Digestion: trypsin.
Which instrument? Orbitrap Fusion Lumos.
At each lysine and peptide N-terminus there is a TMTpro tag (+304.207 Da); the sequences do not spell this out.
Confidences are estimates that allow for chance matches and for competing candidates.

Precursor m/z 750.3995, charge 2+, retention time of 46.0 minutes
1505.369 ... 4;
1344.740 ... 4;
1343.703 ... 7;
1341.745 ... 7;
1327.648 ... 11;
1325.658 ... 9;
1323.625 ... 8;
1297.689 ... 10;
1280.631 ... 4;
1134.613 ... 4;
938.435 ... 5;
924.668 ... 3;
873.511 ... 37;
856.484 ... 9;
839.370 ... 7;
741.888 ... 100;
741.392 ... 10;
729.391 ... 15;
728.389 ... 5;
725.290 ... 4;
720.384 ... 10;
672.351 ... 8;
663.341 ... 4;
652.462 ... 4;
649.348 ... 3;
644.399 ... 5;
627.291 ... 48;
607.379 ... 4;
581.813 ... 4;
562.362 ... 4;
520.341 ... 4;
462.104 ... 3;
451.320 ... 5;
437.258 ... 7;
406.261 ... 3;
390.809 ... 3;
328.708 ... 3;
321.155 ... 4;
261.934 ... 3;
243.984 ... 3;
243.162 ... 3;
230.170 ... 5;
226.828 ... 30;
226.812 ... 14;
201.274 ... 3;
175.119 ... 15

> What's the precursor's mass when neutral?
Take the m/z, subtract 1.00728, multiply what remains by 2, and you get 1498.784 Da.

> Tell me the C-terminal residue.
Arginine, i.e. R.

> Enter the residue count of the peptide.
The peptide is 10 residues long.

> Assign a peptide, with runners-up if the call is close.
TRVPDMSAYR
Reliability: 0.98

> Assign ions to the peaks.
175.119 y1
321.155 y2-17
406.261 b1
437.258 b5^2+
562.362 b2
581.813 b8^2+
627.291 y5
644.399 b3-17
663.341 b9^2+
725.290 y6-17
741.392 p-18^2+
741.888 p-17^2+
839.370 y7
856.484 b5-17
873.511 b5
938.435 y8

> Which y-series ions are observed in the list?
y1, y5, y7 and y8.

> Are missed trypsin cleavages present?
1: after R2.

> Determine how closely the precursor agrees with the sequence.
Referenced to the computed m/z of 750.4016, the error is -2.8 ppm.